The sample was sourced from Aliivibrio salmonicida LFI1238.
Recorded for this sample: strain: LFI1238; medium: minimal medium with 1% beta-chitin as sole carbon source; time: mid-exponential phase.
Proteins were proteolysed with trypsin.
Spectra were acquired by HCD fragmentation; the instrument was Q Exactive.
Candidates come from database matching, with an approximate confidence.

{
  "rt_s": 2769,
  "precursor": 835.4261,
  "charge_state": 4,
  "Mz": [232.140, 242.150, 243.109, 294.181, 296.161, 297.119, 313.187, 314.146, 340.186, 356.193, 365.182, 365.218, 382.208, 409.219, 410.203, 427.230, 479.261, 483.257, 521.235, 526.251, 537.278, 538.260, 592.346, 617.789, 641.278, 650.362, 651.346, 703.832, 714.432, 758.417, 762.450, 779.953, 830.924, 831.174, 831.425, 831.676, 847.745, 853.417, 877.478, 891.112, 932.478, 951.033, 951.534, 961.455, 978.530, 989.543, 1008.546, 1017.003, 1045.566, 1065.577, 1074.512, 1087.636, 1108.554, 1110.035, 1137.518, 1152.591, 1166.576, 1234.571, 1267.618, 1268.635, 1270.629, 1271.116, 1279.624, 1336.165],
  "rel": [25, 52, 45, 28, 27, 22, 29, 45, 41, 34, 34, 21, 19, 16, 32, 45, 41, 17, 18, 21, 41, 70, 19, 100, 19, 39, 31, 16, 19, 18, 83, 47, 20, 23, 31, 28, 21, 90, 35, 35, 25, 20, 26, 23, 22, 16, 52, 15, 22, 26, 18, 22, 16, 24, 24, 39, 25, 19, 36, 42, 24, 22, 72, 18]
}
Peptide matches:
1. QLANQILPELADDKAINSHDSSTN(+0.98)GLINAFK (99%)
PTMs: deamidation on N24; Intensity explained: 66%; Backbone bonds with an ion: 18 of 30; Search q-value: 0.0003; Measured neutral mass: 3337.675 Da; Order taken from the database: Q1-L2, Q5-I6, P8-E9, D13-H19, G25-L26, F30-K31
Marked peaks: 242.150 -> b2+ | 243.109 -> int NQ | 294.181 -> y2+ | 296.161 -> b3-NH3+ | 313.187 -> b3+ | 314.146 -> int ANQ | 340.186 -> int LPE | 356.193 -> int NQI | 365.218 -> y3+ | 409.219 -> b4-H2O+ | 410.203 -> b4-NH3+ | 427.230 -> b4+ | 479.261 -> y4+ | 526.251 -> int PELAD | 537.278 -> b5-H2O+ | 538.260 -> b5-NH3+ | 592.346 -> y5+ | 641.278 -> int PELADD | 650.362 -> b6-H2O+ | 651.346 -> b6-NH3+ | 762.450 -> y7+ | 830.924 -> precursor-H2O++++ | 831.174 -> precursor-NH3++++ | 831.425 -> precursor-NH3++++ 13C | 831.676 -> precursor-NH3++++ 13C2 | 853.417 -> y24+++ | 877.478 -> y8+ | 891.112 -> y25+++ | 978.530 -> y9+ | 989.543 -> b9-H2O+ | 1017.003 -> y19++ | 1074.512 -> y20++ | 1110.035 -> y21++ | 1152.591 -> y11+ | 1166.576 -> y22++ | 1267.618 -> y12+ | 1271.116 -> y24-NH3++ | 1279.624 -> y24++ | 1336.165 -> y25++